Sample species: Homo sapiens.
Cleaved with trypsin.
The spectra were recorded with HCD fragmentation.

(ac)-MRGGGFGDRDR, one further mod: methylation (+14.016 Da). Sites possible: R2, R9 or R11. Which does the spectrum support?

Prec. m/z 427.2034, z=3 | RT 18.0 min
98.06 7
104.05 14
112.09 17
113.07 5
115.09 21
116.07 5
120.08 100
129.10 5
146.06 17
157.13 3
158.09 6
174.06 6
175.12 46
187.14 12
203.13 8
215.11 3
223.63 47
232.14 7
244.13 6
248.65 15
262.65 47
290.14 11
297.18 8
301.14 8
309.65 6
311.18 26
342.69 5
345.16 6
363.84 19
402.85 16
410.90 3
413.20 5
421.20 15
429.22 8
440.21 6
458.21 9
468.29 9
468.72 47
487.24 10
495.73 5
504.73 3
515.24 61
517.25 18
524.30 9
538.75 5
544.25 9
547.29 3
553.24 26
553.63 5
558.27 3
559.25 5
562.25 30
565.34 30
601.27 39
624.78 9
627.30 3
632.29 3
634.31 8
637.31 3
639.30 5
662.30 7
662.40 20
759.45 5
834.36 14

The site is R2, and the peptide is written (ac)-MR(me)GGGFGDRDR. Evidence: y3^2+ at 223.63, y9^2+ at 468.72 and b5 at 515.24. Fits R2. Does not fit R9. Judged by y3^2+ at 223.63, y9^2+ at 468.72 and b5 at 515.24, the fit is to R2 and not to R11.

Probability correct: 99%
Annotated peaks: immonium M at 104.05, immonium R-NH3 at 112.09, immonium F at 120.08, a1 at 146.06, y1-NH3 at 158.09, b1 at 174.06, y1 at 175.12, y3-NH3^2+ at 215.11, y3^2+ at 223.63, y2 at 290.14, y5-NH3^2+ at 301.14, y5^2+ at 309.65, precursor-H2O^3+ at 421.20, y3-NH3 at 429.22, y8^2+ at 440.21, b4 at 458.21, y9^2+ at 468.72, a5 at 487.24, b9^2+ at 495.73, b5 at 515.24, y4-NH3 at 544.25, b10^2+ at 553.24, y5-NH3 at 601.27, a6 at 634.31, b6 at 662.30, b8 at 834.36